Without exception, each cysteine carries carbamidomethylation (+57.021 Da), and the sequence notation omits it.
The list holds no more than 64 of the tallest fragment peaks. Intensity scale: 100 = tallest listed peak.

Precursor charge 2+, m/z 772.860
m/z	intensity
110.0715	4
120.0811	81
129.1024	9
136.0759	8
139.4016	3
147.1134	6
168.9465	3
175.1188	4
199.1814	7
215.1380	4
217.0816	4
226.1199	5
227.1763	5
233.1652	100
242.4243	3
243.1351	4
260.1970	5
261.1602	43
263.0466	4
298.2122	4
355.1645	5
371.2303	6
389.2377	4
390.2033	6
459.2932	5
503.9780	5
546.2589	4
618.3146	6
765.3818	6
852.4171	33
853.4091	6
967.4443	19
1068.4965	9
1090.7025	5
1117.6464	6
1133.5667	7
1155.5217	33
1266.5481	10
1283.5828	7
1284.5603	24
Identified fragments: y1 at 147.1134, y2 at 260.1970, y3 at 389.2377, y5 at 618.3146, y6 at 765.3818, y7 at 852.4171, y8 at 967.4443, y9 at 1068.4965, y10 at 1155.5217, y11 at 1284.5603, b2 at 261.1602, b3 at 390.2033, y1-H2O at 129.1024, y3-H2O at 371.2303, y11-H2O at 1266.5481, a2 at 233.1652, int(LE-CO) at 215.1380, int(ES) at 217.0816, int(LE) at 243.1351, imm(F) at 120.0811
First choice: FLESTDSFNN(+0.98)ELK, 80%; else FLESTDSFN(+0.98)NELK, 20%
Protein's organism: Homo sapiens; Neutral mass: 1543.705 Da

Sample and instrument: The biological material was derived from Homo sapiens. Protein digestion was performed with trypsin. How were the ions fragmented? By HCD.